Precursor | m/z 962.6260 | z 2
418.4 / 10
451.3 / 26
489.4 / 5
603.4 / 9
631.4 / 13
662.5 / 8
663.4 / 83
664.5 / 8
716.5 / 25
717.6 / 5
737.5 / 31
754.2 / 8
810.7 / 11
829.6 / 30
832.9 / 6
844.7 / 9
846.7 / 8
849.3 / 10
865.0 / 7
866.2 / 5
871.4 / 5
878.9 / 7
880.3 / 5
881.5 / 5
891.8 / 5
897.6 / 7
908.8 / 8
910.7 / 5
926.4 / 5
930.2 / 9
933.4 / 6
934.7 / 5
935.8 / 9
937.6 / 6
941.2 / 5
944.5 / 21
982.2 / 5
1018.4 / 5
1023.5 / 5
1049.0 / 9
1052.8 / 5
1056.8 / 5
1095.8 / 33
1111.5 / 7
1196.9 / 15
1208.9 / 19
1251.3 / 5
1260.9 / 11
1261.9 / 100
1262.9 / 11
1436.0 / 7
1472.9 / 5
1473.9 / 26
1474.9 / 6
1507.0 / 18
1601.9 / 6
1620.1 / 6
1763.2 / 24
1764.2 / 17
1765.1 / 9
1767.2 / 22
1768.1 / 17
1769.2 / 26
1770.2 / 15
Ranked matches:
- [+304.2071]-IANLLK[+304.2071]PDK[+304.2071], 99%
Molecular formula: C70[13C]21H157N15[15N]6O22
Calculated mass: 1923.2339 Da
Matched intensity: 55%
Protein: Retinol-binding protein 1 (RBP1, P09455)
Protein positions: 33-41
Measured neutral mass: 1923.237 Da
Annotation: b_6 at 1261.9 | y_3 at 663.4 | y_4 at 1095.8 | b_8^2 at 737.5 | b_5 at 829.6 | y_1 at 451.3 | b_8 at 1473.9 | b_4 at 716.5 | y_5 at 1208.9 | y_8 at 1507.0 | b_6^2 at 631.4 | b_6 isotope at 1262.9 | b_1 at 418.4 | b_3 at 603.4 | y_8^2 at 754.2 | y_3 isotope at 664.5 | y_7 at 1436.0 | b_8 isotope at 1474.9 | b_2 at 489.4 | b_4 isotope at 717.6

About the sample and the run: Biological source: Homo sapiens. Conditions of this sample: material: retina (macular punch inferior to fovea); mixed in multiplex: post-mortem interval 12 h and 18 h, 7 donors; fraction: high pH fraction 40% acetonitrile. The peptides come from proteins digested with trypsin. The measurements used Orbitrap Eclipse as the mass spectrometer and CID for fragmentation. Fragment m/z values are accurate only to about 0.5.